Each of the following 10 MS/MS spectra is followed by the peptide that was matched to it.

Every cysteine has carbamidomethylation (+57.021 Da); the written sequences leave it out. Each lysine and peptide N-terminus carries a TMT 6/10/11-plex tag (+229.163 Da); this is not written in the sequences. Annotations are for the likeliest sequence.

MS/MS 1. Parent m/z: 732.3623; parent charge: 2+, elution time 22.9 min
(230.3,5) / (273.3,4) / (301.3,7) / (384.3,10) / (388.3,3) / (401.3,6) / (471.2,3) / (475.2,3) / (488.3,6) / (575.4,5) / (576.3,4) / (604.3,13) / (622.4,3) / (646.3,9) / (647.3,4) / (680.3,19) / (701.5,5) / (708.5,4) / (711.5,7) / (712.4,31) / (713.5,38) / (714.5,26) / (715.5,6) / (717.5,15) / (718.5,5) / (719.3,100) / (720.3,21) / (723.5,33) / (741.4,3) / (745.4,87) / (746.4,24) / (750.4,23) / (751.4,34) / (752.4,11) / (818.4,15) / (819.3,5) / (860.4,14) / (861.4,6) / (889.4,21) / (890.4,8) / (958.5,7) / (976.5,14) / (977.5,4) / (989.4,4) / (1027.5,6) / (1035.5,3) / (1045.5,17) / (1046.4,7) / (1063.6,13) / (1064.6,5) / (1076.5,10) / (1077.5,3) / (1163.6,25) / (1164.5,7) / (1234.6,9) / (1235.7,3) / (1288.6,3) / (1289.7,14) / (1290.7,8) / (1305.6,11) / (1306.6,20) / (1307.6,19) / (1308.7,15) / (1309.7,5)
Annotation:
| m/z | ion |
|---|---|
| 273.3 | a1 |
| 301.3 | b1 |
| 384.3 | y3-NH3 |
| 388.3 | b2 |
| 401.3 | y3 |
| 471.2 | y4-NH3 |
| 475.2 | b3 |
| 488.3 | y4 |
| 575.4 | y5 |
| 604.3 | b4 |
| 646.3 | y6 |
| 647.3 | y6 isotope |
| 701.5 | b5-H2O |
| 719.3 | b5 |
| 720.3 | b5 isotope |
| 723.5 | p-H2O 2+ |
| 745.4 | y7 |
| 746.4 | y7 isotope |
| 818.4 | b6 |
| 819.3 | b6 isotope |
| 860.4 | y8 |
| 889.4 | b7 |
| 890.4 | b7 isotope |
| 958.5 | b8-H2O |
| 976.5 | b8 |
| 977.5 | b8 isotope |
| 989.4 | y9 |
| 1035.5 | a9 |
| 1045.5 | b9-H2O |
| 1046.4 | b9-H2O isotope |
| 1063.6 | b9 |
| 1064.6 | b9 isotope |
| 1076.5 | y10 |
| 1077.5 | y10 isotope |
| 1163.6 | y11 |
| 1164.5 | y11 isotope |
| 1289.7 | b11 |
| 1290.7 | b11 isotope |
ID: ASSEDVASSPER, 99%
Monoisotopic mass: 1462.7103 Da | Organism: Homo sapiens

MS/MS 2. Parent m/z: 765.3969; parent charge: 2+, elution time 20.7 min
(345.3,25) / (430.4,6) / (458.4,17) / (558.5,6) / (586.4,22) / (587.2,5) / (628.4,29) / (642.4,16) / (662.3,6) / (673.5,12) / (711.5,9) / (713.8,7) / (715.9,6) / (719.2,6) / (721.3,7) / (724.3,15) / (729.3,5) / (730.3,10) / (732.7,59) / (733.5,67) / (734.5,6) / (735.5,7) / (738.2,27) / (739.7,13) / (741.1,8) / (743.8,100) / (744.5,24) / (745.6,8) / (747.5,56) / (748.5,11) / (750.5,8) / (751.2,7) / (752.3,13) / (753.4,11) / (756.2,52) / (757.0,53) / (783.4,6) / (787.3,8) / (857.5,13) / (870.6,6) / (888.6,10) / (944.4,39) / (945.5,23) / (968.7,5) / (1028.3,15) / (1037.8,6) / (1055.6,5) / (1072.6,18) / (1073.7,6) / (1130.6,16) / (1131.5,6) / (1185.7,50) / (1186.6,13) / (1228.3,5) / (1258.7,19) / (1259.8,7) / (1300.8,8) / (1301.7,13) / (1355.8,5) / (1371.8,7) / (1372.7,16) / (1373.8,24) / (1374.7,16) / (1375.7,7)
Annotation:
| m/z | ion |
|---|---|
| 345.3 | b1 |
| 430.4 | a2 |
| 458.4 | b2 |
| 558.5 | a3 |
| 586.4 | b3 |
| 642.4 | y6 |
| 673.5 | b4 |
| 756.2 | p-H2O 2+ |
| 857.5 | y8 |
| 870.6 | b6-H2O |
| 888.6 | b6 |
| 944.4 | y9 |
| 1055.6 | y10-NH3 |
| 1072.6 | y10 |
| 1073.7 | y10 isotope |
| 1130.6 | b9 |
| 1131.5 | b9 isotope |
| 1185.7 | y11 |
| 1186.6 | y11 isotope |
| 1258.7 | b10 |
| 1259.8 | b10 isotope |
| 1355.8 | b11 |
ID: DLQSSQGGQQPR, 99%
Monoisotopic mass: 1528.7797 Da | Organism: Homo sapiens

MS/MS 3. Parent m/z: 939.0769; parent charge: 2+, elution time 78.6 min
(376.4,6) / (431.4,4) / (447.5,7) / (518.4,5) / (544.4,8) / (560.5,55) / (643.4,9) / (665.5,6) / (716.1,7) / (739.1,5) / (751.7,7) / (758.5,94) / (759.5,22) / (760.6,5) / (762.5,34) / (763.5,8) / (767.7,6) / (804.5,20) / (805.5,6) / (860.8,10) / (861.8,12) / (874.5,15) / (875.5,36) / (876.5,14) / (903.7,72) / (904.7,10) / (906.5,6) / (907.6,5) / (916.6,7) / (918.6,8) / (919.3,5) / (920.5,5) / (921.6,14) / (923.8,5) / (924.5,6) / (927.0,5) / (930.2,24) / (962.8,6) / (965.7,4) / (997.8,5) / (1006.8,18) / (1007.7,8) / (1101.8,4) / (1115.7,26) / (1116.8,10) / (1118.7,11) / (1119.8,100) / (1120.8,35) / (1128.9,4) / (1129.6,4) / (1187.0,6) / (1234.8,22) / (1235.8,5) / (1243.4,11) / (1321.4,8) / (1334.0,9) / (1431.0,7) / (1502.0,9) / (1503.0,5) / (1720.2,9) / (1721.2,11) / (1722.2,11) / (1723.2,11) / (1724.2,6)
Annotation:
| m/z | ion |
|---|---|
| 376.4 | y1 |
| 431.4 | b2 |
| 447.5 | y2 |
| 518.4 | y3 |
| 544.4 | b3 |
| 560.5 | y6 2+ |
| 643.4 | b4 |
| 665.5 | y4 |
| 758.5 | b5 |
| 759.5 | b5 isotope |
| 762.5 | y5 |
| 763.5 | y5 isotope |
| 767.7 | y10 2+ |
| 930.2 | p-H2O 2+ |
| 1101.8 | y6-H2O |
| 1115.7 | b6 |
| 1116.8 | b6 isotope |
| 1119.8 | y6 |
| 1120.8 | y6 isotope |
| 1234.8 | y7 |
| 1235.8 | y7 isotope |
| 1334.0 | y8 |
| 1431.0 | b9 |
| 1502.0 | b10 |
| 1503.0 | b10 isotope |
ID: NSLVDKPFAAK, 99%
Monoisotopic mass: 1876.1391 Da | Organism: Homo sapiens

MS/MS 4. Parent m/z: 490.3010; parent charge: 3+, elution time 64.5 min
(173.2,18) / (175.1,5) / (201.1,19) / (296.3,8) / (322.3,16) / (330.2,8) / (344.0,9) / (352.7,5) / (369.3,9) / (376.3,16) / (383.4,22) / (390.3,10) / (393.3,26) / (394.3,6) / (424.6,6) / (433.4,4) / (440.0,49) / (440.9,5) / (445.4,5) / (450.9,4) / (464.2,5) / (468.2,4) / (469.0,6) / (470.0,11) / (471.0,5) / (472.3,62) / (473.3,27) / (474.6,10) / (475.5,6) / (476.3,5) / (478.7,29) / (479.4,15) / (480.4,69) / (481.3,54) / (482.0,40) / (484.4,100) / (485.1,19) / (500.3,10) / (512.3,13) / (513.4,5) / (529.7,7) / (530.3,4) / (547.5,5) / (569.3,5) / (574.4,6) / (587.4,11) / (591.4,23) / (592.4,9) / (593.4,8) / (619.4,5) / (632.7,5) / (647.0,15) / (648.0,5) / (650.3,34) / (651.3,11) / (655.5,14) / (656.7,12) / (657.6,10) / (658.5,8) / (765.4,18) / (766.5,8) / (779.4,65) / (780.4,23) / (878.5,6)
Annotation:
| m/z | ion |
|---|---|
| 352.7 | y4 2+ |
| 376.3 | y1 |
| 383.4 | b6 2+ |
| 440.0 | b7 2+ |
| 472.3 | y2-H2O |
| 473.3 | y2-H2O isotope |
| 479.4 | y7 2+ |
| 512.3 | b3 |
| 513.4 | b3 isotope |
| 547.5 | b9 2+ |
| 574.4 | y3-NH3 |
| 591.4 | y3 |
| 592.4 | y3 isotope |
| 765.4 | b6 |
| 766.5 | b6 isotope |
| 878.5 | b7 |
ID: NPAPGVLTNK, 98%
Monoisotopic mass: 1467.8815 Da | Organism: Homo sapiens

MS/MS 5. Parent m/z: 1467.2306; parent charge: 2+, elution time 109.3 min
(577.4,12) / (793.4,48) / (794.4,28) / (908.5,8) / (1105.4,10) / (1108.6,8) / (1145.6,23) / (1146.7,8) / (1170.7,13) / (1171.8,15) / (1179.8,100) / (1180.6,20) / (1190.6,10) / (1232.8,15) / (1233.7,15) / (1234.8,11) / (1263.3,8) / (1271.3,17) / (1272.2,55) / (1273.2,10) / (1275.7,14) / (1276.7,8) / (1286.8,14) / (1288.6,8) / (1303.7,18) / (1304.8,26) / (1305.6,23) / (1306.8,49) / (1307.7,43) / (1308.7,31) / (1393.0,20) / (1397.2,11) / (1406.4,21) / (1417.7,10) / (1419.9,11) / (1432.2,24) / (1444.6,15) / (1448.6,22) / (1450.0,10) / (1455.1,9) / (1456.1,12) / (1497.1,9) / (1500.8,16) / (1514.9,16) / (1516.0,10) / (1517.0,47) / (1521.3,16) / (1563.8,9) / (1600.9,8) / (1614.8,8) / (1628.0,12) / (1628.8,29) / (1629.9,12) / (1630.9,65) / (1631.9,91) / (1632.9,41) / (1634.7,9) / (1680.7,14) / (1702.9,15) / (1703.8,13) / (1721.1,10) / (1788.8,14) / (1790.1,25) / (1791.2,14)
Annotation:
| m/z | ion |
|---|---|
| 577.4 | b3 |
| 793.4 | y6 |
| 794.4 | y6 isotope |
| 908.5 | y7 |
| 1108.6 | y9 |
| 1145.6 | b9 |
| 1146.7 | b9 isotope |
| 1232.8 | b10 |
| 1271.3 | y24 2+ |
| 1275.7 | a11 |
| 1303.7 | b11 |
| 1306.8 | y11 |
| 1307.7 | y11 isotope |
| 1514.9 | b13 |
| 1516.0 | b13 isotope |
| 1628.0 | b14 |
| 1630.9 | y14 |
| 1788.8 | y16 |
ID: YPSPPMGSVSAPNLPTAEDNLEYVR, 90%
Monoisotopic mass: 2932.4480 Da | Organism: Homo sapiens

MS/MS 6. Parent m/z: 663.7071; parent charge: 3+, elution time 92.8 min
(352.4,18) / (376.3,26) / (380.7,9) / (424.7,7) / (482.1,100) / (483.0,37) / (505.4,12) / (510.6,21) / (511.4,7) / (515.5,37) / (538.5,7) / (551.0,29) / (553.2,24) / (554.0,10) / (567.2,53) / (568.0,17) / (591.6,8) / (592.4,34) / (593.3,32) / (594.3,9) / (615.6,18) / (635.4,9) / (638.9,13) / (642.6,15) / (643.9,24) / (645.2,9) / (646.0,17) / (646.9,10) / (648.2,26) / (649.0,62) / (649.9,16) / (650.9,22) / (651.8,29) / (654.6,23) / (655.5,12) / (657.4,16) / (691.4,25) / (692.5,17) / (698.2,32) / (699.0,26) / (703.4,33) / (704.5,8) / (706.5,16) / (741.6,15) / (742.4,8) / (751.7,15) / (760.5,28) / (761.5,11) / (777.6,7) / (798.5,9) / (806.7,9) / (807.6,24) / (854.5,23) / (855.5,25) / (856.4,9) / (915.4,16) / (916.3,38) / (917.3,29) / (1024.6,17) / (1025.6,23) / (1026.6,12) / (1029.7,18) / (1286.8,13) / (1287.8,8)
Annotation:
| m/z | ion |
|---|---|
| 352.4 | y4 2+ |
| 376.3 | y1 |
| 380.7 | y5 2+ |
| 515.5 | b7 2+ |
| 551.0 | b8 2+ |
| 615.6 | b9 2+ |
| 642.6 | y10 2+ |
| 643.9 | b10 2+ |
| 703.4 | y4 |
| 704.5 | y4 isotope |
| 706.5 | b4 or y11 2+ |
| 760.5 | y5 |
| 761.5 | y5 isotope |
| 798.5 | b13-H2O 2+ |
| 807.6 | b13 2+ |
| 916.3 | b6 |
| 1029.7 | b7 |
| 1286.8 | b10 |
| 1287.8 | b10 isotope |
ID: NSFQPLIAEGPETK, 99%
Monoisotopic mass: 1988.0984 Da | Organism: Homo sapiens

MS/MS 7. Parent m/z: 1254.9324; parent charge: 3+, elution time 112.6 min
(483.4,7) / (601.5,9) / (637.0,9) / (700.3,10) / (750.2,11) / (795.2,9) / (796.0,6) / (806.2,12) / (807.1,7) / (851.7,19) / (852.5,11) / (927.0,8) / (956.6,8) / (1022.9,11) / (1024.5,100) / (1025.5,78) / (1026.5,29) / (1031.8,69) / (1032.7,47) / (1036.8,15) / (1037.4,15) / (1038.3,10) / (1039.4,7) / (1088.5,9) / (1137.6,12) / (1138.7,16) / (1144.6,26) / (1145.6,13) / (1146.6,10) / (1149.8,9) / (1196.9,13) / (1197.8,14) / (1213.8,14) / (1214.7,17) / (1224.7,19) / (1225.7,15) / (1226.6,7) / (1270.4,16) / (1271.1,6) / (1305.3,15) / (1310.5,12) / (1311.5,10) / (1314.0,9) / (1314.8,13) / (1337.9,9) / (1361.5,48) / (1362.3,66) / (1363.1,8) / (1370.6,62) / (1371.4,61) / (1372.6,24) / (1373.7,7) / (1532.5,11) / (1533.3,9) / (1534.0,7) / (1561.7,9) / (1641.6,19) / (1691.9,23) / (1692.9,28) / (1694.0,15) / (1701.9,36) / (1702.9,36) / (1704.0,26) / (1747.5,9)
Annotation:
| m/z | ion |
|---|---|
| 483.4 | y4 |
| 601.5 | b8 2+ |
| 637.0 | b9 2+ |
| 700.3 | y6 |
| 795.2 | b12 2+ |
| 851.7 | b13 2+ |
| 956.6 | b15 2+ |
| 1024.5 | y9 |
| 1025.5 | y9 isotope |
| 1031.8 | y18 2+ |
| 1036.8 | b16 2+ |
| 1088.5 | y19 2+ |
| 1137.6 | y10 |
| 1144.6 | b7 |
| 1145.6 | b7 isotope |
| 1196.9 | y21 2+ |
| 1213.8 | b19 2+ |
| 1224.7 | y11 |
| 1225.7 | y11 isotope |
| 1270.4 | b20 2+ |
| 1310.5 | y24 2+ |
| 1314.0 | b21 2+ |
| 1337.9 | y12 |
| 1370.6 | b22 2+ |
| 1532.5 | b25 2+ |
| 1691.9 | y15 |
| 1692.9 | y15 isotope |
| 1701.9 | b13 |
| 1702.9 | b13 isotope |
ID: HQCTCIDGAVGCIPLCPQELSLPNLGCPNPR, 99%
Monoisotopic mass: 3761.7771 Da | Organism: Homo sapiens

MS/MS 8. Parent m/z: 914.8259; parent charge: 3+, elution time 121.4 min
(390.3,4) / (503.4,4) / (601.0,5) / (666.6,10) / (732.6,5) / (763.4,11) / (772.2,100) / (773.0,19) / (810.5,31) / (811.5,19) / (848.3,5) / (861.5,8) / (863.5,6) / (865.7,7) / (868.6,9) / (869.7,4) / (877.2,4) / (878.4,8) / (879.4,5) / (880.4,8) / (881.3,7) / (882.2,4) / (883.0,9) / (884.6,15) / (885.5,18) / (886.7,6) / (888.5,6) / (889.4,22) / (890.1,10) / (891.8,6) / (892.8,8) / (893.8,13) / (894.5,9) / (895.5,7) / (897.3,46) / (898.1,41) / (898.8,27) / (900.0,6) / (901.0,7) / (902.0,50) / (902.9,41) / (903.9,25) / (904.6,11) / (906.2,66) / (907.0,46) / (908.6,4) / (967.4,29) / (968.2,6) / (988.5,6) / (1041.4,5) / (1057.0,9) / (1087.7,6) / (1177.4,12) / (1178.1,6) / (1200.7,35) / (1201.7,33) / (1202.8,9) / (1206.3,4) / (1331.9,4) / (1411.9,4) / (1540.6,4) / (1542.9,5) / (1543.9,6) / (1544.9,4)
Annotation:
| m/z | ion |
|---|---|
| 390.3 | y4 |
| 503.4 | y5 |
| 666.6 | y12 2+ |
| 732.6 | y7 |
| 763.4 | y14-NH3 2+ or y14-H2O 2+ |
| 772.2 | y14 2+ |
| 810.5 | b5 |
| 811.5 | b5 isotope |
| 878.4 | b14 2+ |
| 889.4 | b6-H2O |
| 967.4 | y18 2+ |
| 988.5 | y9 |
| 1057.0 | b17 2+ |
| 1087.7 | y10 |
| 1177.4 | b19 2+ |
| 1200.7 | b9 |
| 1201.7 | b9 isotope |
| 1331.9 | y12 |
| 1411.9 | b11 |
| 1542.9 | y14 |
ID: QASFFPPPVPNPFVQQTQIGSAR, 90%
Monoisotopic mass: 2741.4492 Da | Organism: Homo sapiens

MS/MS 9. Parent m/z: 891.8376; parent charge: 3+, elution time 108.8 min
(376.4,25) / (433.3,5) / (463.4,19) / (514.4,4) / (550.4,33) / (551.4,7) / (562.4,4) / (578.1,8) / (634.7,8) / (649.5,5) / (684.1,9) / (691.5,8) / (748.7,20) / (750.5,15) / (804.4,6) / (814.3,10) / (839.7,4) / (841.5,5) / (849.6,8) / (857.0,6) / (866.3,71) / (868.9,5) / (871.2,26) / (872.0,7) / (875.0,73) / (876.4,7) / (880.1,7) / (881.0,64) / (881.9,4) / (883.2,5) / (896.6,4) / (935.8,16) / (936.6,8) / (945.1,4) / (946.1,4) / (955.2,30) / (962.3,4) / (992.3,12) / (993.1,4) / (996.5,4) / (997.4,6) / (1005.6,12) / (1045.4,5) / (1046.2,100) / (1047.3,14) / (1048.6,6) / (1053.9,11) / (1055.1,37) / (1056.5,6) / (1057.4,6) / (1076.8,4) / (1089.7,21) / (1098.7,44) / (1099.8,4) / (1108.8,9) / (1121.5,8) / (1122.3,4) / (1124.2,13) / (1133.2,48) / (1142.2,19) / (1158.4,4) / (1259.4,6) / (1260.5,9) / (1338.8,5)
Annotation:
| m/z | ion |
|---|---|
| 376.4 | y1 |
| 433.3 | y2 |
| 562.4 | y3 |
| 578.1 | b6 2+ |
| 684.1 | b8 2+ |
| 691.5 | y4 |
| 748.7 | b9 2+ |
| 804.4 | y5 |
| 814.3 | b10 2+ |
| 871.2 | b11 2+ |
| 935.8 | b12 2+ |
| 992.3 | b13 2+ |
| 1108.8 | y15 2+ |
| 1158.4 | y16 2+ |
ID: EVPIKEIVEMNEIEEGK, 99%
Monoisotopic mass: 2672.4915 Da | Organism: Homo sapiens

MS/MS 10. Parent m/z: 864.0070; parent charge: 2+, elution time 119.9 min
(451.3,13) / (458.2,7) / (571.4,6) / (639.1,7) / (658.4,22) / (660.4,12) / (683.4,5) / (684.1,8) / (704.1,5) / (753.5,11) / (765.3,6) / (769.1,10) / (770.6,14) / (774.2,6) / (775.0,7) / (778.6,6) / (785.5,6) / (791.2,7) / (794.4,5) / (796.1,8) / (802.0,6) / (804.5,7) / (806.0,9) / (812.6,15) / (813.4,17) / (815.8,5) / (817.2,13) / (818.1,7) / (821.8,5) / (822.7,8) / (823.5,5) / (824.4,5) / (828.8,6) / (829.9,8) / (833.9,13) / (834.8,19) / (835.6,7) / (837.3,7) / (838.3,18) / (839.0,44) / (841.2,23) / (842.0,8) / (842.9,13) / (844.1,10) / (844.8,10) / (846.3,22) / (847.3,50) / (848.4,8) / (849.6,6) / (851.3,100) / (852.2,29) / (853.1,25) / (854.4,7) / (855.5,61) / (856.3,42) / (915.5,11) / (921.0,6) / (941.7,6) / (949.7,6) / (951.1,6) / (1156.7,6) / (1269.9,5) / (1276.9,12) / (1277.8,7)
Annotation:
| m/z | ion |
|---|---|
| 451.3 | y3 |
| 571.4 | b3 |
| 778.6 | y6 |
| 794.4 | b5-H2O |
| 812.6 | b5 |
| 915.5 | y7 |
| 949.7 | b6 |
| 1156.7 | y9 |
| 1269.9 | y10 |
| 1276.9 | b9 |
| 1277.8 | b9 isotope |
ID: VEILQHVIDYIR, 90%
Monoisotopic mass: 1725.9980 Da | Organism: Homo sapiens

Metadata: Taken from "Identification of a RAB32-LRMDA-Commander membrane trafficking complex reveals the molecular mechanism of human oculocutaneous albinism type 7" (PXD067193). The biological material was derived from Homo sapiens. Sample conditions: material: GFP-trap pulldown from cultured cells; treatment: GFP-trap pull-down; method: TMT 10plex, high-pH fractionated, SPS-MS3, Proteome Discoverer result file. Digest: trypsin. Tandem mass spectra were obtained by CID. Fragment tolerance: 0.5 m/z.